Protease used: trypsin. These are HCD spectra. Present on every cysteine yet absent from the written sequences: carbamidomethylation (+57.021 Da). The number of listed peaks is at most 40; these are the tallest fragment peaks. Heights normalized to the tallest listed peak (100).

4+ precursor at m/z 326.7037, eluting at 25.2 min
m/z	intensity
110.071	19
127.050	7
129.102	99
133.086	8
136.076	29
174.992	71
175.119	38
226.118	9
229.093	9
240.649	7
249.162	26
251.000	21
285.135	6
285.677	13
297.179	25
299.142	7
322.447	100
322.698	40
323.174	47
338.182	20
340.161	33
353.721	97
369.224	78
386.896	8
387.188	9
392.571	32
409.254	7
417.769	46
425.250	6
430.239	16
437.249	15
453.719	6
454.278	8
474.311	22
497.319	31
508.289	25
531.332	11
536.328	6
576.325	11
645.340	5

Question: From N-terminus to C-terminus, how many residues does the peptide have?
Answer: Residue count: 10.

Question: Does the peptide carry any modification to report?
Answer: Nope.

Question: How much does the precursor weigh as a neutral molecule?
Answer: 1302.786 Da, from (m/z − 1.00728) × 4.

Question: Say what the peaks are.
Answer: y1 +R 175.119, y4++ +YVR 297.179, y5++ +L 353.721, y6++ +K 417.769, y7++ +I 474.311, y8++ +N 531.332, y9+++ +N 392.571, y4-NH3 576.325, y6-NH3++ 409.254, b2-NH3 226.118, b3-NH3 340.161, prec-NH3++++ 322.447, int NN 229.093, immonium Y 136.076, prec-NH3++++ 13C 322.698

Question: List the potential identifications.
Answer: KNNIKLYVRR, probability 99%

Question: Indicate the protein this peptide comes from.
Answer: Heat shock protein HSP 90-alpha (HSP90AA1, P07900), residues 358 to 367; number of other genes with the same peptide: 2.

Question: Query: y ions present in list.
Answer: y1, y4, y5, y6, y7, y8 and y9.

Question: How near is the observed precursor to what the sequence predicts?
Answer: The m/z calculates to 326.7044, so the error is -2.1 ppm.

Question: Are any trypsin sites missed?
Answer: 3, located after K1, K5 and R9.